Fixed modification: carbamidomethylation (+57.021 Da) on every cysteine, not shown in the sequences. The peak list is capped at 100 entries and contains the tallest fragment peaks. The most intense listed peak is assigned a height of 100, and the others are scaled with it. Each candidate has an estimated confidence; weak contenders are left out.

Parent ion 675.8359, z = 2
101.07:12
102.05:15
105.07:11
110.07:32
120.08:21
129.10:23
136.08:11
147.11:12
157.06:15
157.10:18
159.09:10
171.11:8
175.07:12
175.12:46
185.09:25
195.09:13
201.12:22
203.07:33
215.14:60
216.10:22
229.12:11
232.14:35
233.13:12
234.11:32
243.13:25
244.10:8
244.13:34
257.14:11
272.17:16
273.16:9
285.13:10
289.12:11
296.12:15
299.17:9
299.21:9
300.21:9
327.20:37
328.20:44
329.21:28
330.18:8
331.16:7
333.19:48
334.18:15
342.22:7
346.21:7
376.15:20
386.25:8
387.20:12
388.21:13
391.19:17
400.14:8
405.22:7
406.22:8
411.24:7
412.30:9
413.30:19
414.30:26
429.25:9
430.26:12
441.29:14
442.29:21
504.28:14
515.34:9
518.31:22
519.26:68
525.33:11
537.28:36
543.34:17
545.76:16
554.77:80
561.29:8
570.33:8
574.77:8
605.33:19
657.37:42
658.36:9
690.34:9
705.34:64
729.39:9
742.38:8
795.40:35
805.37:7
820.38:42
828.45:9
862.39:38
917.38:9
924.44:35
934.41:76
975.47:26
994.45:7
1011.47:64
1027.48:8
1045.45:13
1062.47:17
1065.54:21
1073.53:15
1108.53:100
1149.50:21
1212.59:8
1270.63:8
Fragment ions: 175.12 y1 +R; 391.19 y3 +SE; 504.28 y4 +I; 605.33 y5 +T; 795.40 y6 +W[Trp->Kynurenin]; 924.44 y7 +E; 1011.47 y8 +S; 1108.53 y9 +P; 554.77 y9++; 243.13 b2 +LE; 994.45 y8-NH3; 545.76 y9-H2O++; 215.14 a2; 102.05 imm E; 159.09 imm W
Interpretation: LEPSEW[Trp->Kynurenin]TISER
Chance of being right: 0.90
Modified residues: oxidation to kynurenine on W6; Backbone bonds with an ion: 8 of 10; Neutral mass: 1349.657 Da

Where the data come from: The proteins were cleaved with trypsin. Fragmentation mode: HCD.